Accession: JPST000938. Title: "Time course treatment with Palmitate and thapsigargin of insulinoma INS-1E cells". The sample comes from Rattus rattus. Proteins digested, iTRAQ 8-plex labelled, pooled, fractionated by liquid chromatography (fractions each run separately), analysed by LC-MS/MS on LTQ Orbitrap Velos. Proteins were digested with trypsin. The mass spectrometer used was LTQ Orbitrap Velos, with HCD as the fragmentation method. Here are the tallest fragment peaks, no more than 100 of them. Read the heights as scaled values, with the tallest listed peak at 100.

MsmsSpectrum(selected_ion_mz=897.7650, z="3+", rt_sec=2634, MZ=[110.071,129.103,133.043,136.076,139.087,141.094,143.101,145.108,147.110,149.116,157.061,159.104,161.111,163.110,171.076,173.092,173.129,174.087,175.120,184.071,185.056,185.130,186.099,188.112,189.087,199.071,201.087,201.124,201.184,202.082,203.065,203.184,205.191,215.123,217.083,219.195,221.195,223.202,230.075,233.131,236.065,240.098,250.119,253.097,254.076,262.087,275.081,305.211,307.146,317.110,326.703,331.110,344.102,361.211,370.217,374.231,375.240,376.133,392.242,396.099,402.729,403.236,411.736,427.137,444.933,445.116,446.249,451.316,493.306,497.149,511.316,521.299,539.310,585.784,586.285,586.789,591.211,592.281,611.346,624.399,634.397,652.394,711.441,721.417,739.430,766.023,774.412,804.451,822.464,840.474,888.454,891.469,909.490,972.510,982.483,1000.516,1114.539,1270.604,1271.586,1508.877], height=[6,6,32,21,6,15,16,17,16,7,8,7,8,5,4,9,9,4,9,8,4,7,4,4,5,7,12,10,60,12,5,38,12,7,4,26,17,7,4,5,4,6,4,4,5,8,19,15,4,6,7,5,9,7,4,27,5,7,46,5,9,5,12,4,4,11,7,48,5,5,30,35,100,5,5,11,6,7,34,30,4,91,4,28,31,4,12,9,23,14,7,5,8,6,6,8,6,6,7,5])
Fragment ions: y1 = 451.316 | y2 = 611.346 | y3 = 774.412 | y4 = 888.454 | b1 = 392.242 | b2 = 539.310 | b3 = 652.394 | b4 = 739.430 | b5 = 840.474 | b6 = 1000.516 | b7 = 1114.539 | b2-H2O = 521.299 | b4-H2O = 721.417 | b5-H2O = 822.464 | b6-H2O = 982.483 | b9-H2O = 1270.604 | b9-NH3 = 1271.586 | a2 = 511.316 | a3 = 624.399 | a4 = 711.441 | a6 = 972.510 | internal-ST-H2O = 171.076 | internal-AE-CO = 173.092 | internal-IS-CO = 173.129 | internal-NS-CO = 174.087 | internal-NS-H2O = 184.071 | internal-SD-H2O = 185.056 | internal-LA = 185.130 | internal-ST = 189.087 | internal-ES-H2O = 199.071 | internal-AE = 201.087 | internal-IS = 201.124 | internal-NS = 202.082 | internal-SD = 203.065 | internal-ES = 217.083 | internal-DN = 230.075 | internal-TC[Carbamidomethyl] = 262.087 | internal-C[Carbamidomethyl]N = 275.081 | internal-SDN = 317.110 | internal-TC[Carbamidomethyl]N = 376.133 | C(cam) immonium = 133.043 | Y immonium = 136.076 | intact tag = 305.211
Peptide: [iTRAQ8plex]-SFISTC[Carbamidomethyl]NSSLAESDNYC[Carbamidomethyl]K[iTRAQ8plex]
Conf.: 0.99
Modified residues: an iTRAQ 8-plex tag on the N-terminus, carbamidomethylation on C6, carbamidomethylation on C17 and an iTRAQ 8-plex tag on K18; Calculated monoisotopic mass: 2690.2777 Da; Precursor error: -1.7 ppm; Order not shown by the fragments: S8-D14